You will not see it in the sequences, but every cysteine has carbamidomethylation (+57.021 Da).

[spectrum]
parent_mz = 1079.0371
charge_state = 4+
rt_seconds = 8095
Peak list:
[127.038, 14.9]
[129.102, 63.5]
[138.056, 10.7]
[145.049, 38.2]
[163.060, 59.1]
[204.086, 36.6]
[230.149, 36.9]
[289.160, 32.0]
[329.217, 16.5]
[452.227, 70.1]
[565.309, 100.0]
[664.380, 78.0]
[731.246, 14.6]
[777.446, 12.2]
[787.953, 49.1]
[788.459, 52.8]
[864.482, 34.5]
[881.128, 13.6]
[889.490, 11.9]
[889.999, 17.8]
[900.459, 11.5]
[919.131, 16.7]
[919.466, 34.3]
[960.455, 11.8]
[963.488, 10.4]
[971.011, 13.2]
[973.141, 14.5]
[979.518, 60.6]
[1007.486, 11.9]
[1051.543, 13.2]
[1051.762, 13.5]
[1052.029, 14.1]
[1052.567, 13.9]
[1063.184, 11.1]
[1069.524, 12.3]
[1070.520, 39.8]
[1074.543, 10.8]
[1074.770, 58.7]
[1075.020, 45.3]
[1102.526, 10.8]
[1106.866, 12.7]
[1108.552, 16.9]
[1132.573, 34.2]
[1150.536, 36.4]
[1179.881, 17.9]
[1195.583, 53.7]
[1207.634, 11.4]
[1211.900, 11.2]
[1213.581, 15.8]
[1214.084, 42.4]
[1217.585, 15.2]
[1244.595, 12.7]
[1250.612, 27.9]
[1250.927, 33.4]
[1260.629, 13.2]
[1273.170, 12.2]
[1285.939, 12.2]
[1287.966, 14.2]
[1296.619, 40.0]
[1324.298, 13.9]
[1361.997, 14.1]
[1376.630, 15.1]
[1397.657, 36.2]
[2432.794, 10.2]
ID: TKVEATKNETSAPFKERPTPSLNNNCTTSEDSLVLYNR picked at isotope +1 85%
Formula: C182H295N53O66S | Protein match: Bifunctional glutamate/proline--tRNA ligase (EPRS1, P07814) | Neutral mass: 4312.119 Da (M+1 peak)
Marked peaks: 289.16 is y2, 452.23 is y3, 565.31 is y4, 664.38 is y5, 864.48 is y7, 979.52 is y8, 1108.55 is y9, 1195.58 is y10, 1296.62 is y11, 230.15 is b2, 329.22 is b3, 1260.63 is b12, 881.13 is b24^3+, 919.13 is b25^3+, 1074.54 is parent-17^4+, 919.47 is b25^3+ 13C

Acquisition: Species sampled: Homo sapiens. Conditions of this sample: material: cell line; strain: OVCA433. Enzymatic digestion was performed using trypsin. Peptides were fragmented with HCD.